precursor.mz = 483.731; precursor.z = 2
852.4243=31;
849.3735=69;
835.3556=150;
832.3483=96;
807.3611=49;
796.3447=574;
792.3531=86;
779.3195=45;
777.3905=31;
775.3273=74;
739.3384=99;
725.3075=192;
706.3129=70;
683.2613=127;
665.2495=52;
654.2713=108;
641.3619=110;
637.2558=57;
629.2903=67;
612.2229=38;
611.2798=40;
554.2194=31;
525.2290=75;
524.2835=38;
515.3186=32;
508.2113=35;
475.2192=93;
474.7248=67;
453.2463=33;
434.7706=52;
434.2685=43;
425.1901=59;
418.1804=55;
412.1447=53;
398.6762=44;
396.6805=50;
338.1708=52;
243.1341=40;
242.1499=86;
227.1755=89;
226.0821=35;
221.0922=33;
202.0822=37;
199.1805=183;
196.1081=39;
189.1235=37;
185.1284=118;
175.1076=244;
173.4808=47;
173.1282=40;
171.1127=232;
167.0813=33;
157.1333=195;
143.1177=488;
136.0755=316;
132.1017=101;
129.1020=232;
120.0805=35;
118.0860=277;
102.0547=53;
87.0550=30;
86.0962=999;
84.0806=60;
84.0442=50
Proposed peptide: ALENSNYGV, probability 0.99
PTMs: none
Molecular formula: C41H63N11O16
Monoisotopic mass: 965.4454 Da
Intensity explained: 41%
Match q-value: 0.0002
Source protein: HEAT repeat-containing protein 5B (HEATR5B, Q9P2D3)
Residues: 226-234
Species: Homo sapiens
Neutral mass: 965.447 Da
Stretches of unproven order: A1-L2, E3-N6
Peak labels: {"E-H2O immonium": 84.0442, "L/I immonium": 86.0962, "N immonium": 87.0550, "E immonium": 102.0547, "y1+": 118.0860, "Y immonium": 136.0755, "a2+": 157.1333, "y2+": 175.1076, "b2+": 185.1284, "y3+": 338.1708, "parent-H2O++": 474.7248, "parent-NH3++": 475.2192, "b6-H2O+": 611.2798, "b6+": 629.2903, "b7-NH3+": 775.3273, "b7+": 792.3531, "b8-NH3+": 832.3483, "b8+": 849.3735}

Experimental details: The material is from Homo sapiens. Experimental condition: run type: fraction series; strain: SK-N-MC expressing HLA-A*02:01; material: cells; health: Ewing sarcoma; treatment: interferon gamma; dose: 100 IU/mL; time: 24 h; extract: HLA class I peptides (bb7.2 immunoprecipitation); fraction: 3. No protease was used to prepare these peptides. Note that the data were acquired on Orbitrap Fusion with HCD fragmentation.